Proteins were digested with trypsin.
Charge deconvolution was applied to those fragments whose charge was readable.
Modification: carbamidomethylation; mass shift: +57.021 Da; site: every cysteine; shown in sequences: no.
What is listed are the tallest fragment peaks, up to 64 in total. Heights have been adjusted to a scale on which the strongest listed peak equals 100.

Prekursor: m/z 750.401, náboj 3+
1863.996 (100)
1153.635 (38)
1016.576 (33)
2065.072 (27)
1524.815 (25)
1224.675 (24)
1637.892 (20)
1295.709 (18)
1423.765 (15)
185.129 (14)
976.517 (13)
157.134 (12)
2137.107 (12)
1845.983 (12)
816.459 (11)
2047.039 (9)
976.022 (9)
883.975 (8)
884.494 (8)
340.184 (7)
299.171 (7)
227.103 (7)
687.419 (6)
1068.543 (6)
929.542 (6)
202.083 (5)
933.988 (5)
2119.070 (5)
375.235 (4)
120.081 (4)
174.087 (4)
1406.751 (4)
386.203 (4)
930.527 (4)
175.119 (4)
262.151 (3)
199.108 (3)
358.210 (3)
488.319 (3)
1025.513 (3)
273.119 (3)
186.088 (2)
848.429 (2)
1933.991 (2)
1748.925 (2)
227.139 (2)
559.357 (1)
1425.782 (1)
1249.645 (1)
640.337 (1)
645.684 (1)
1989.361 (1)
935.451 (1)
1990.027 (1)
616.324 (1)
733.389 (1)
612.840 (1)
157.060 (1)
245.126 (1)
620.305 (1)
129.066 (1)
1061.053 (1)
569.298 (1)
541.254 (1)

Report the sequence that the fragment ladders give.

With m/z 750.401 and charge 3+, the precursor has a neutral mass of 2248.181 Da.

Here is the y series, read from the C-terminus and starting from water plus a proton (19.018):
y1 175.119: +156.101 = R
y2 262.151: +87.032 = S
y3 375.235: +113.084 = L/I
y4 488.319: +113.084 = L/I
y5 559.357: +71.038 = A
y6 687.419: +128.062 = Q
y7 816.459: +129.040 = E
y8 929.542: +113.083 = L/I
y9 1016.576: +87.034 = S
y10 1153.635: +137.059 = H
y11 1224.675: +71.040 = A
y12 1295.709: +71.034 = A
y13 1423.765: +128.056 = Q
y14 1524.815: +101.050 = T
y15 1637.892: +113.077 = L/I
y17 1863.996: +226.104 = a gap (could be E + P, in either order)
y19 2065.072: +201.076 = a gap (could be N + S, in either order)
MH+ exceeds the last y ion by 184.12, corresponding to a gap (could be A + L/I, in either order)

The b ions, taken from the N-terminus, build up from a proton (1.007):
b2 185.129: +184.122 = a gap (could be A + L/I, in either order)
b3 299.171: +114.042 = N
b4 386.203: +87.032 = S

Together the steps give [gap 184.122]NS[gap 226.104]LTQAAHSLEQALLSR, with each open stretch written as its mass. L = Leu or Ile.

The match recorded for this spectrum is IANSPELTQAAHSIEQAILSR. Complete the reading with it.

- IA: calculated 184.121, observed 184.122
- PE: calculated 226.095, observed 226.104
The whole peptide comes to 2248.181 Da, against 2248.181 measured.

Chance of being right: 0.99
Matched peaks:
mz,ion
157.134,a2
174.087,internal NS-CO
175.119,y1
185.129,b2
186.088,internal AN
199.108,internal PE-CO
202.083,internal NS
227.103,internal PE
245.126,y2-NH3
262.151,y2
273.119,internal ANS
299.171,b3
340.184,internal PEL
358.210,y3-NH3
375.235,y3
386.203,b4
488.319,y4
559.357,y5
569.298,internal PELTQ
612.840,y11^2+
687.419,y6
816.459,y7
883.975,y16^2+
929.542,y8
976.022,y18^2+
976.517,y18^2+ 13C
1016.576,y9
1153.635,y10
1224.675,y11
1295.709,y12
1406.751,y13-NH3
1423.765,y13
1524.815,y14
1637.892,y15
1748.925,y16-H2O
1845.983,y17-H2O
1863.996,y17
1933.991,y18-NH3
2065.072,y19
2119.070,y20-NH3